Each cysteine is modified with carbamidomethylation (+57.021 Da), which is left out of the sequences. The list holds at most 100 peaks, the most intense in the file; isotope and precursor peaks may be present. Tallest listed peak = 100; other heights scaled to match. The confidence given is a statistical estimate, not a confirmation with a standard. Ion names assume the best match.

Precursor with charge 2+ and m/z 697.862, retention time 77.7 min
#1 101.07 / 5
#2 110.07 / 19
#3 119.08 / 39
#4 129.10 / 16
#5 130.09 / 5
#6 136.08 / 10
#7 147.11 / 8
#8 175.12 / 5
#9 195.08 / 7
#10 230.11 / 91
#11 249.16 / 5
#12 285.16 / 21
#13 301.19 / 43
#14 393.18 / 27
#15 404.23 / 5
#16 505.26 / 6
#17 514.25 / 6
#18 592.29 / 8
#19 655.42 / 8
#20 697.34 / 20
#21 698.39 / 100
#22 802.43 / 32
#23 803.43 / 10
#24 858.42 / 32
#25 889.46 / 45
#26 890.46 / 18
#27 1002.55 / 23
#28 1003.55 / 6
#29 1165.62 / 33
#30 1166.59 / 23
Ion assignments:
147.11: y1 +K
505.26: y5
592.29: y6 +S
802.43: y8 +PL
889.46: y9 +S
1002.55: y10 +I
230.11: b2 +TQ
393.18: b3 +Y
129.10: y1-H2O
130.09: y1-NH3
101.07: imm(Q)
136.08: imm(Y)
803.43: y8 iso1
890.46: y9 iso1
1003.55: y10 iso1
Peptide candidates:
#1 TQYISPLSTDAAK (confidence 0.99)
Molecular formula: C61H99N15O22; Intensity explained: 46%; Backbone bonds with an ion: 7 of 12; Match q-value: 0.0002; Residues the ladder does not order: T1-Q2, P6-L7, T9-A12

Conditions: The enzyme used for digestion was trypsin. MS/MS acquired on Q Exactive.